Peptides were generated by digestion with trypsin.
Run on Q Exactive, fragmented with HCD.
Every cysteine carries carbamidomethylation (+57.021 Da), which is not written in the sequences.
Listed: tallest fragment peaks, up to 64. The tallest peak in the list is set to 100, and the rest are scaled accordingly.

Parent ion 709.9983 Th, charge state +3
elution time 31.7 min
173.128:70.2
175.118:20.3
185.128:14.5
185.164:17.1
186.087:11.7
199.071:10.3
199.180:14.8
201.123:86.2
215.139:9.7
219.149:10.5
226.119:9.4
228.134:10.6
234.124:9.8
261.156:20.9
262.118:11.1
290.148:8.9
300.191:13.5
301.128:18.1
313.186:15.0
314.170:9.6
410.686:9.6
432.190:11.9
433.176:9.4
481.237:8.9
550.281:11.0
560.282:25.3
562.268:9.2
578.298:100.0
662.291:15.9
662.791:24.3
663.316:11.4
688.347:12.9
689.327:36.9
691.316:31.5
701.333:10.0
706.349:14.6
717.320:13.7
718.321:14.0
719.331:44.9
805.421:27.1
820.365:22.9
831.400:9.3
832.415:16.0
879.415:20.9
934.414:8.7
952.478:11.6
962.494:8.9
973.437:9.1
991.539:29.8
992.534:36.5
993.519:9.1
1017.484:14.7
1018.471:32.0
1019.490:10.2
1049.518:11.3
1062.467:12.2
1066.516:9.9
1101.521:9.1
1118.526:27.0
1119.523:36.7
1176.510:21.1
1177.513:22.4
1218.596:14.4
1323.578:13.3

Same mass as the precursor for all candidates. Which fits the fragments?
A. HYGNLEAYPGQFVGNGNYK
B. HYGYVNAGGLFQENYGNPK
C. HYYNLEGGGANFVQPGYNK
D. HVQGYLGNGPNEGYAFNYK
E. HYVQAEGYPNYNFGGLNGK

The answer is HYYNLEGGGANFVQPGYNK, option C.

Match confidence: very high, 99%
Peaks accounted for: 186.087 internal GGA; 261.156 y2; 301.128 b2; 410.686 b6^2; 432.190 internal PGYN; 481.237 y4; 578.298 y5; 662.291 b12^2; 662.791 b12^2 iso1; 689.327 y6-NH3; 691.316 b5; 706.349 y6; 719.331 y14^2; 805.421 y7; 820.365 b6; 934.414 b8; 952.478 y8; 1049.518 y9-NH3; 1062.467 b10; 1066.516 y9; 1176.510 b11; 1177.513 b11 iso1; 1323.578 b12